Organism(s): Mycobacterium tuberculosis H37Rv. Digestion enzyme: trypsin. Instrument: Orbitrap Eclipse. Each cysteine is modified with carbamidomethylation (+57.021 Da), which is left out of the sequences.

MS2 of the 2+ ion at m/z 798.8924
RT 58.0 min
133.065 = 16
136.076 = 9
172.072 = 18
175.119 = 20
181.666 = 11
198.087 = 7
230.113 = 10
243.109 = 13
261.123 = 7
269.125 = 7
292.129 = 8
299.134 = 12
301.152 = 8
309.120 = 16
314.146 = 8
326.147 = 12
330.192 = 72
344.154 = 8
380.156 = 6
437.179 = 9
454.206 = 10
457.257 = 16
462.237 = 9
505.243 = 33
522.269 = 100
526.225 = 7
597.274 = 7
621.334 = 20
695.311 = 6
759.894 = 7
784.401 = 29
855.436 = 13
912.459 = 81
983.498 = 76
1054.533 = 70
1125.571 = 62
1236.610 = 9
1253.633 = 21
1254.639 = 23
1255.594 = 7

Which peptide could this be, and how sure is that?
GNATQAAAGAYVPYSR, confident

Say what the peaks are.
[(136.08, "immonium Y"), (172.07, "b2"), (175.12, "y1"), (230.11, "int. TQ"), (243.11, "b3"), (261.12, "int. PY"), (292.13, "int. GAY"), (301.15, "int. ATQ"), (326.15, "b4-H2O"), (344.15, "b4"), (454.21, "b5-H2O"), (505.24, "y4-NH3"), (522.27, "y4"), (526.23, "b6-NH3"), (621.33, "y5"), (784.40, "y6"), (855.44, "y7"), (912.46, "y8"), (983.50, "y9"), (1054.53, "y10"), (1125.57, "y11"), (1236.61, "y12-NH3"), (1253.63, "y12"), (1254.64, "y12 13C")]

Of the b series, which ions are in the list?
b2, b3 and b4.

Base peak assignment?
You are looking at y4 at m/z 522.269, which corresponds to the last 4 residues (PYSR), charge 1+.

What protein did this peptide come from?
Cytidine deaminase (cdd, P9WPH3), residues 11 to 26.